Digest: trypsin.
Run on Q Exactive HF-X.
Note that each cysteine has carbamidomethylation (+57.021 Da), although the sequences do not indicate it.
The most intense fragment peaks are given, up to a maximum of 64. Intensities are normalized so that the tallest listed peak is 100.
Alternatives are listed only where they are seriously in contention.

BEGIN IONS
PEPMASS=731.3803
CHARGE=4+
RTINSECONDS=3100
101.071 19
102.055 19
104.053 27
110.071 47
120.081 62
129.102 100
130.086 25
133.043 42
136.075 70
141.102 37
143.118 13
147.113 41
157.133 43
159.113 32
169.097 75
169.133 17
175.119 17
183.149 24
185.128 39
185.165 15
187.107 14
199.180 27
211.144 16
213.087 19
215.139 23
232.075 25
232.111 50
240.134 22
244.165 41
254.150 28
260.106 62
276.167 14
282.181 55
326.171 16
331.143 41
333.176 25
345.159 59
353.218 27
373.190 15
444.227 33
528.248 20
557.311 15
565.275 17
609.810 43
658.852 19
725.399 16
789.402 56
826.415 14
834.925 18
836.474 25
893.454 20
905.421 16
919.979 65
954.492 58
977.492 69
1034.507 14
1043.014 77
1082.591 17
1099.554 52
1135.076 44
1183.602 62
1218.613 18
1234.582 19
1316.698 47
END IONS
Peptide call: IACVLPALMDGIQSHPHKPFYTIGEK (0.99)
Elemental formula: C133H208N34O36S2
Calculated monoisotopic mass: 2921.4932 Da
Precursor mass error: -0.4 ppm
Share of listed intensity explained: 79%
Neutral mass: 2921.492 Da
Assignments:
- 101.071: imm Q
- 102.055: imm E
- 104.053: imm M
- 110.071: imm H
- 120.081: imm F
- 129.102: y1-H2O
- 130.086: y1-NH3
- 133.043: imm C(cam)
- 136.075: imm Y
- 141.102: int PA-CO
- 147.113: y1
- 157.133: a2
- 169.097: int PA
- 183.149: int LP-CO
- 185.128: b2
- 211.144: int LP
- 215.139: int TI
- 232.075: int AC
- 232.111: int CV-CO
- 260.106: int CV
- 282.181: int LPA
- 331.143: int ACV
- 333.176: y3
- 345.159: b3
- 373.190: int CVL
- 444.227: b4
- 528.248: int PALMD
- 557.311: b5
- 658.852: y11²⁺
- 725.399: b7
- 789.402: y21³⁺
- 826.415: b22³⁺
- 834.925: y14²⁺
- 919.979: y16²⁺
- 954.492: y8
- 977.492: y17²⁺
- 1034.507: y18-NH3²⁺
- 1043.014: y18²⁺
- 1082.591: y9
- 1099.554: y19²⁺
- 1135.076: y20²⁺
- 1183.602: y21²⁺
- 1316.698: y11